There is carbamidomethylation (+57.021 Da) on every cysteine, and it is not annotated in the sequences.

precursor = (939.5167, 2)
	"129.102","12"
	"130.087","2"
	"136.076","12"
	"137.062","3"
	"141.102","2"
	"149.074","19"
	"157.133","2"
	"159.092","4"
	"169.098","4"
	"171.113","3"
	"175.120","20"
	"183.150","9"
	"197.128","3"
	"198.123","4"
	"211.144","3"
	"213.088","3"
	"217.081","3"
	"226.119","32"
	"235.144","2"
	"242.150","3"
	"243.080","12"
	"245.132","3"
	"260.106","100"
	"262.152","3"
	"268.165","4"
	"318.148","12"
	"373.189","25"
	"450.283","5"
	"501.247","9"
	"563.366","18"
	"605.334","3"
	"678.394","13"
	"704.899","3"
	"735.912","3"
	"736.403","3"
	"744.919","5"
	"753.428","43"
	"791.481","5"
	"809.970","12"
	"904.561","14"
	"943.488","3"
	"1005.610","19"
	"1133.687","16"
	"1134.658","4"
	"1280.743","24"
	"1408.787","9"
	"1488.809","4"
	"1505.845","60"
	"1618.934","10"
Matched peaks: 260.106 (b2) | 1505.845 (y12) | 753.428 (y12²⁺) | 226.119 (int(PQ)) | 373.189 (b3) | 1280.743 (y10) | 175.120 (y1) | 1005.610 (y8) | 563.366 (y4) | 904.561 (y7) | 678.394 (y5) | 243.080 (b2-NH3) | 809.970 (y13²⁺) | 1618.934 (y13) | 501.247 (int(PQFQ)) | 183.150 (int(LP-CO)) | 1408.787 (y11) | 744.919 (y12-NH3²⁺) | 450.283 (y3) | 791.481 (y6) | 198.123 (int(PQ-CO)) | 1488.809 (y12-NH3) | 242.150 (int(QL)) | 704.899 (y11²⁺) | 211.144 (int(LP))
Leading candidate: MQLPQFQTLIDIFKR
P(correct): 0.99
Close rivals: nothing close
Mods: none; Calculated mass: 1877.0233 Da; Cleavages seen: 11 of 14; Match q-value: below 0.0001; From protein: Long-chain-fatty-acid--CoA ligase (MXAN_2536, Q1D9B8); Location: 1-15; Taxon: Myxococcus xanthus; Observed mass: 1877.019 Da

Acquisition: This one is from Myxococcus xanthus DK 1622. Conditions of this sample: strain: DK1622 derivative. Peptides were generated by digestion with trypsin. The instrument in this experiment was Q Exactive.